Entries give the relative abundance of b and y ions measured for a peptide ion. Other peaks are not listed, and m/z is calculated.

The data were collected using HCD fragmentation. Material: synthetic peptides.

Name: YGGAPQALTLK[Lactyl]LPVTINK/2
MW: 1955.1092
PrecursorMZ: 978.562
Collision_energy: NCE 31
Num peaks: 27
147.113 12 y1
221.092 4 b2
261.156 39 y2
278.114 35 b3
349.151 14 b4
374.240 13 y3
446.203 8 b5
475.287 39 y4
574.262 7 b6
574.356 1 y5
645.299 10 b7
671.409 100 y6
758.383 9 b8
784.493 17 y7
804.490 16 y14²⁺
848.488 2 b16²⁺
859.431 3 b9
972.515 1 b10
984.609 19 y8
1097.693 11 y9
1172.631 6 b11
1198.741 36 y10
1285.715 1 b12
1311.825 23 y11
1382.862 12 y12
1510.920 1 y13
1607.973 7 y14

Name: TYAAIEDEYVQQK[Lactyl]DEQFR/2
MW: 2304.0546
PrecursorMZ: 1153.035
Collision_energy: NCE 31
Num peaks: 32
175.119 32 y1
265.118 51 b2
322.187 18 y2
336.155 97 b3
407.193 100 b4
450.246 33 y3
520.277 22 b5
579.289 32 y4
649.319 10 b6
694.315 49 y5
764.346 7 b7
828.879 2 y12²⁺
893.389 27 b8
893.400 27 y13²⁺
894.432 50 y6
928.415 1 b15²⁺
985.461 1 y15²⁺
992.445 3 b16²⁺
1020.979 1 y16²⁺
1022.490 67 y7
1056.452 9 b9
1150.549 84 y8
1155.520 7 b10
1249.617 84 y9
1283.579 1 b11
1412.680 37 y10
1541.723 28 y11
1611.754 3 b13
1656.750 36 y12
1785.793 38 y13
1898.877 9 y14
1969.914 2 y15

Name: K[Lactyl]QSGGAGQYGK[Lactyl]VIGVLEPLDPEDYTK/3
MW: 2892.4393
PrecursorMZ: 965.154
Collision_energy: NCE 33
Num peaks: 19
147.113 17 y1
329.182 18 b2
411.224 17 y3
603.780 15 y10²⁺
603.791 15 b11²⁺
653.325 27 b12²⁺
752.346 100 y6
786.374 13 b8
949.437 13 b9
1077.510 67 y9
1182.602 14 y21²⁺
1206.552 37 y10
1206.575 37 b11
1305.643 15 b12
1319.637 13 y11
1418.705 12 y12
1418.727 12 b13
1475.726 21 y13
1475.749 21 b14